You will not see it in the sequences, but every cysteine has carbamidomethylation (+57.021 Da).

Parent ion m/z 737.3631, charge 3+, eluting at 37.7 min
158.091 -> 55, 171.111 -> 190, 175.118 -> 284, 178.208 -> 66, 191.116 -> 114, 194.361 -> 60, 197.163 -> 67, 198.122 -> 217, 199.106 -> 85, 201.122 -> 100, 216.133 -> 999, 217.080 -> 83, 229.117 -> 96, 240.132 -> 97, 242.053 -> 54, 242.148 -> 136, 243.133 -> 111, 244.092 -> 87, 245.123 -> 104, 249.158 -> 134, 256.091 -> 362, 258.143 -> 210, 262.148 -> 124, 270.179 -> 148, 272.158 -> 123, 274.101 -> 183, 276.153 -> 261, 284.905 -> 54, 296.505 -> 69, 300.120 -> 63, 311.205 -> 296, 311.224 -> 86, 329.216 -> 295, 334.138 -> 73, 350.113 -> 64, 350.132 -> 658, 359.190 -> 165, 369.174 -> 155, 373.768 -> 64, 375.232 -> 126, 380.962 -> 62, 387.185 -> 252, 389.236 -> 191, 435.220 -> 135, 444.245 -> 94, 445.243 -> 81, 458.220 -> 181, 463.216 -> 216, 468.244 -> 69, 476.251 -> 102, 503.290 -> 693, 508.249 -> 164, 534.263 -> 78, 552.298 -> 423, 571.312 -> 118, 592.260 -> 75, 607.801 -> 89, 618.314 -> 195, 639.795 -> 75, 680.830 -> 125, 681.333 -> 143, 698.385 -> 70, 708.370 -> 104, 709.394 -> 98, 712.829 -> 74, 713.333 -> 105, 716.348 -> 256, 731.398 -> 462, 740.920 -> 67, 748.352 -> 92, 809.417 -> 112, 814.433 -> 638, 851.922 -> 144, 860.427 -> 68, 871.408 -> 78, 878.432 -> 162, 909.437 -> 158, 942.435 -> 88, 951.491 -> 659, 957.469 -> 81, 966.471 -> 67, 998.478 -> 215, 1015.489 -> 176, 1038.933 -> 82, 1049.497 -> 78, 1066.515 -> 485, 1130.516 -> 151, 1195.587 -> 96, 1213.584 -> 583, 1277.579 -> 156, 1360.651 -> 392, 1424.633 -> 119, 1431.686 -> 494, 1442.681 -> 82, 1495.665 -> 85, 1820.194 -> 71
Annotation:
175.118 → y1+ +R
262.148 → y2+ +S
375.232 → y3+ +I
503.290 → y4+ +Q
618.314 → y5+ +D
731.398 → y6+ +L
878.432 → y7+ +M(ox)
1015.489 → y8+ +H
508.249 → y8++
1130.516 → y9+ +D
1277.579 → y10+ +F
712.829 → y11++ +F
748.352 → y12++ +A
216.133 → b2+ +SK
329.216 → b3+ +I
444.245 → b4+ +D
1195.587 → b11+
158.091 → y1-NH3+
245.123 → y2-NH3+
814.433 → y7-CH4SO+
860.427 → y7-H2O+
951.491 → y8-CH4SO+
476.251 → y8-CH4SO++
1066.515 → y9-CH4SO+
1213.584 → y10-CH4SO+
1360.651 → y11-CH4SO+
680.830 → y11-CH4SO++
1431.686 → y12-CH4SO+
716.348 → y12-CH4SO++
198.122 → b2-H2O+
199.106 → b2-NH3+
311.205 → b3-H2O+
242.148 → internal GIA
256.091 → internal DTG-H2O
272.158 → internal TGI
274.101 → internal DTG
387.185 → internal IDTG
681.333 → y11-CH4SO++ isotope
713.333 → y11++ isotope
Plausible peptides:
  SKIDTGIAFFDHM(ox)LDQISR, probability 99%
Mass error: -7.4 ppm; Intensity explained: 60%; Cleavages seen: 15 of 18; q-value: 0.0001; From protein: Histidine biosynthesis bifunctional protein HisB (hisB, A5FFX9); Taxon: Flavobacterium johnsoniae; Measured neutral mass: 2209.067 Da

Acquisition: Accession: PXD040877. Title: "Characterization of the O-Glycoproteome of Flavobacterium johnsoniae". Organism: Flavobacterium johnsoniae UW101. Digestion was done with trypsin. Instrument: Orbitrap Fusion Lumos.